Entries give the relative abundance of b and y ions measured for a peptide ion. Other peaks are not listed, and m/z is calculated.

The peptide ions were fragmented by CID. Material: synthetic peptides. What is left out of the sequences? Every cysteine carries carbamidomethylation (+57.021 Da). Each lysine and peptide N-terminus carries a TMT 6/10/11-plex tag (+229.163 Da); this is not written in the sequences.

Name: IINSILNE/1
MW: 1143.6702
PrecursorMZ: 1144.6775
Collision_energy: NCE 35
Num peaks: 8
343.254 8 b1
456.338 19 b2
570.381 25 b3
657.413 51 b4
770.497 97 b5
802.430 3 y7
883.581 100 b6
997.624 73 b7

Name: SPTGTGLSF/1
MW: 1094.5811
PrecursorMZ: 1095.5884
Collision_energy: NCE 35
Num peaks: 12
317.202 7 b1
414.255 2 b2
515.303 15 b3
524.271 1 y5
572.324 13 b4
581.293 3 y6
673.372 28 b5
682.341 2 y7
730.393 54 b6
779.393 79 y8
843.477 100 b7
930.509 82 b8

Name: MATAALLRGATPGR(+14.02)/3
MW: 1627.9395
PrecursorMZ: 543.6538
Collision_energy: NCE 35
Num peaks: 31
172.108 6 y3^2
189.135 10 y1
246.156 1 y2
258.150 1 y5^2
286.661 1 y6^2
343.209 12 y3
361.211 10 b1
364.712 2 y7^2
421.254 5 y8^2
432.248 19 b2
444.257 11 y4
477.796 8 y9^2
513.314 16 y10^2
515.294 44 y5
529.323 100 b8^2
533.295 9 b3
557.834 7 b9^2
572.315 62 y6
593.352 11 b10^2
599.357 17 y12^2
604.333 19 b4
634.875 51 y13^2
643.876 45 b11^2
675.370 44 b5
692.403 5 b12^2
720.913 86 b13^2
728.416 16 y7
788.454 36 b6
841.500 1 y8
901.538 7 b7
1286.745 1 b11

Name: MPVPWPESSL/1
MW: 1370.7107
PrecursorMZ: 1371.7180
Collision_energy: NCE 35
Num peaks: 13
458.263 6 b2
532.261 50 y5
557.332 77 b3
654.385 3 b4
718.341 5 y6
815.393 100 y7
840.464 96 b5
914.462 3 y8
937.517 1 b6
1011.515 74 y9
1066.559 36 b7
1153.591 14 b8
1240.623 53 b9

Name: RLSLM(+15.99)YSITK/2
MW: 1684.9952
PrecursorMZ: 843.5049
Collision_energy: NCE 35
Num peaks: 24
376.276 100 y1
386.271 48 b1
423.757 3 b5^2
477.323 71 y2
499.355 10 b2
505.289 3 b6^2
548.805 5 b7^2
586.387 11 b3
590.407 32 y3
594.331 3 y8^2
605.347 5 b8^2
650.873 3 y9^2
655.871 21 b9^2
677.440 35 y4
699.471 27 b4
846.507 8 b5
987.538 11 y6
1009.570 15 b6
1096.602 8 b7
1100.622 8 y7
1187.654 18 y8
1209.686 37 b8
1300.738 37 y9
1310.734 44 b9

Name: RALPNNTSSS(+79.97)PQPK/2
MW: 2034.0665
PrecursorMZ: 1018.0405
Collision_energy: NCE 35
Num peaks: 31
376.276 5 y1
386.271 6 b1
457.308 6 b2
473.328 75 y2
542.309 10 b8^2
570.393 25 b3
601.387 3 y3
669.324 2 b10^2
684.822 3 y10^2
698.440 100 y4
717.851 4 b11^2
733.348 2 y11^2
781.488 5 b5
781.880 3 b12^2
789.890 4 y12^2
825.409 2 y13^2
830.406 10 b13^2
865.438 1 y5
895.531 10 b6
952.470 17 y6
996.579 9 b7
1039.502 1 y7
1083.611 4 b8
1140.550 3 y8
1170.643 6 b9
1337.641 4 b10
1368.636 2 y10
1465.689 15 y11
1562.753 29 b12
1578.773 2 y12
1649.810 4 y13

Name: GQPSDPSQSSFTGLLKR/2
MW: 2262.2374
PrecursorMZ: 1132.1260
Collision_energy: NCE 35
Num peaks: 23
415.250 7 b2
532.377 2 y2
599.335 2 b4
645.461 2 y3
714.362 87 b5
775.449 31 y12^2
815.566 5 y5
832.962 4 y13^2
898.447 2 b7
916.614 4 y6
925.004 4 y15^2
1026.505 5 b8
1045.070 3 b16^2
1113.537 19 b9
1150.715 4 y8
1200.569 1 b10
1237.747 2 y9
1347.638 1 b11
1365.805 5 y10
1505.707 4 b13
1549.890 100 y12
1618.791 1 b14
1849.002 6 y15